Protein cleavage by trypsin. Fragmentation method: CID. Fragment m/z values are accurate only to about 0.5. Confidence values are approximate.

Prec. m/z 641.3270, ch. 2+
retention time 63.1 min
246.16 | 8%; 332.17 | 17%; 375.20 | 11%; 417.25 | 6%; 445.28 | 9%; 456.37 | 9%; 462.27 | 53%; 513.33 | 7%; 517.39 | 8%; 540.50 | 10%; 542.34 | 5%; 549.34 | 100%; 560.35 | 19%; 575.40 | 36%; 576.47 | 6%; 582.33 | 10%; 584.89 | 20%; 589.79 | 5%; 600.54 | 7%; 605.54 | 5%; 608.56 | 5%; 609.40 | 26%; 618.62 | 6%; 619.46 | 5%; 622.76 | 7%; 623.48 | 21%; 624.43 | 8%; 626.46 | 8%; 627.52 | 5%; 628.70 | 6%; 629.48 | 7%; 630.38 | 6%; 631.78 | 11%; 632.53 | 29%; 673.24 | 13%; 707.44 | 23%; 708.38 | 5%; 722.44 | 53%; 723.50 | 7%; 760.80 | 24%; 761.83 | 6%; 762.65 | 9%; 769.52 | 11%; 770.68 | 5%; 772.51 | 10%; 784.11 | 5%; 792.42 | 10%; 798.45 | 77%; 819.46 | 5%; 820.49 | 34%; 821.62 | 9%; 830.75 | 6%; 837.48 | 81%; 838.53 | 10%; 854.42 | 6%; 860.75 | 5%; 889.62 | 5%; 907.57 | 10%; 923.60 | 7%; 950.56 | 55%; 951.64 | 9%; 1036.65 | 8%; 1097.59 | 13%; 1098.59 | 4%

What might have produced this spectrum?
LAM[+15.9949]LDFLSEAR (prob. 99%)

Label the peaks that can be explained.
246.16 y2; 375.20 y3; 462.27 y4; 575.40 y5; 722.44 y6; 837.48 y7; 950.56 y8; 1097.59 y9; 549.34 y9++; 584.89 y10++; 332.17 b3; 445.28 b4; 560.35 b5; 707.44 b6; 820.49 b7; 907.57 b8; 1036.65 b9; 819.46 y7-H2O; 540.50 y9-H2O++; 542.34 b5-H2O; 889.62 b8-H2O; 417.25 a4; 632.53 precursor-H2O++; 576.47 y5 isotope; 708.38 b6 isotope; 723.50 y6 isotope; 821.62 b7 isotope; 838.53 y7 isotope; 951.64 y8 isotope; 1098.59 y9 isotope

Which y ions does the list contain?
y2, y3, y4, y5, y6, y7, y8, y9 and y10.